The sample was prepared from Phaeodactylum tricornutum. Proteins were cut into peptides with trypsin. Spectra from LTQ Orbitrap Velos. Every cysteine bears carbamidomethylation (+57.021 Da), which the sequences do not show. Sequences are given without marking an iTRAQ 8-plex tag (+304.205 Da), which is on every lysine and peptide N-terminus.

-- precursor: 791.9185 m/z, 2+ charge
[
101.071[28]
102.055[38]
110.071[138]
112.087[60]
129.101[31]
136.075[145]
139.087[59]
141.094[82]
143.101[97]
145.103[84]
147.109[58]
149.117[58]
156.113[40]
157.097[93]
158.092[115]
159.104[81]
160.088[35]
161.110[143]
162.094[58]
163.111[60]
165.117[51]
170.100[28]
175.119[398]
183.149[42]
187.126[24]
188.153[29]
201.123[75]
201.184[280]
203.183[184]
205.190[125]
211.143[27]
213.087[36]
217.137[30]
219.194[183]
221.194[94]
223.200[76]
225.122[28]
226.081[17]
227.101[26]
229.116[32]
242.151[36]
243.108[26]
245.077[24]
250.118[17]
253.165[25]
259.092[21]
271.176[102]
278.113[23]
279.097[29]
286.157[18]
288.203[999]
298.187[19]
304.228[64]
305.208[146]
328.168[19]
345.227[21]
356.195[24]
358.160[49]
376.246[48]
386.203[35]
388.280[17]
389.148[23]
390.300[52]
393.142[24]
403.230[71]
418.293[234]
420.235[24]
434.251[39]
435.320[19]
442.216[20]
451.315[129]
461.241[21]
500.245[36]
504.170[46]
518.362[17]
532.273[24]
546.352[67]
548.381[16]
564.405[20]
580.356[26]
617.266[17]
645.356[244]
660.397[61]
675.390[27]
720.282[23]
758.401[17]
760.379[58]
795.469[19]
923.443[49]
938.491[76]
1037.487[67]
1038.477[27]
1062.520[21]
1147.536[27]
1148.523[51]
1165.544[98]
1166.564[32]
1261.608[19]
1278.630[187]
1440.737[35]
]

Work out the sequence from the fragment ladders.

At charge 2+, a precursor m/z of 791.9185 gives a neutral mass of 1581.822 Da.

Take water plus a proton (19.018) as the start and read the y series from the C-terminus:
y1 175.119: +156.101 = R
y2 288.203: +113.084 = L/I
y3 403.230: +115.027 = D
y4 532.273: +129.043 = E
y5 645.356: +113.083 = L/I
y6 760.379: +115.023 = D
y7 923.443: +163.064 = Y
y8 1037.487: +114.044 = N
y9 1165.544: +128.057 = Q
End of the y ladder to MH+: 417.29 = L/I with the terminal +304.21

We read the b series from the N-terminus, starting from a proton (1.007):
b1 418.293: +417.286 = L/I with the terminal +304.21
b2 546.352: +128.059 = Q
b3 660.397: +114.045 = N
b5 938.491: +278.094 = a gap that fits D + Y, or F + M, or M + M(+15.99) (order open)

Peptide matched to the spectrum: LQNYDLEDLR, computed mass 1581.831 Da. Note that the steps do not separate L from I.

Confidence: 99%
Ion assignments: 101.07 immonium Q, 102.06 immonium E, 112.09 immonium R-NH3, 136.08 immonium Y, 158.09 y1-NH3, 175.12 y1, 201.12 internal DL-CO, 229.12 internal DL, 243.11 internal QN, 245.08 internal ED, 250.12 internal NY-CO, 271.18 y2-NH3, 278.11 internal NY, 279.10 internal YD, 288.20 y2, 358.16 internal DLE, 386.20 y3-NH3, 390.30 a1, 393.14 internal NYD, 403.23 y3, 418.29 b1, 518.36 a2, 532.27 y4, 546.35 b2, 645.36 y5, 660.40 b3, 760.38 y6, 923.44 y7, 938.49 b5, 1037.49 y8, 1147.54 y9-H2O, 1148.52 y9-NH3, 1165.54 y9, 1278.63 b8-NH3